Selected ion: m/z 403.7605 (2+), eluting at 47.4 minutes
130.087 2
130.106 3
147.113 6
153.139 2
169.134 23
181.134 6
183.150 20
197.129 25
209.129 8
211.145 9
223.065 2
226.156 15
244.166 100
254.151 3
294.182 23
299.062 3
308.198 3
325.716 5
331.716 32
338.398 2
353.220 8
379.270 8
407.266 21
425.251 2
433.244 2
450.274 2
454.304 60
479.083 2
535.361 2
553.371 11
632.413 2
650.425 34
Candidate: (cam)-VPVPIPK
Assignment confidence: 0.90
Formula: C39H67N9O9; Monoisotopic mass: 805.5062 Da; Precursor error: +0.3 ppm; Matched intensity: 83%; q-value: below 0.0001; Precursor neutral mass: 805.506 Da
Interpreted peaks:
m/z 130.087: y1-17
m/z 147.113: y1
m/z 169.134: internal PV-28
m/z 183.150: internal PI-28
m/z 197.129: internal PV
m/z 211.145: internal PI
m/z 226.156: a2
m/z 244.166: y2
m/z 254.151: b2
m/z 294.182: internal PVP
m/z 308.198: internal PIP
m/z 325.716: y6^2
m/z 353.220: b3
m/z 407.266: internal PVPI
m/z 450.274: b4
m/z 454.304: y4
m/z 553.371: y5
m/z 650.425: y6

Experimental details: Sample species: Mus musculus. The sample: material: soleus muscle fiber sarcoplasm, laser-microdissected; extract: tryptic digest. enzyme=trypsin. Recorded on Q Exactive.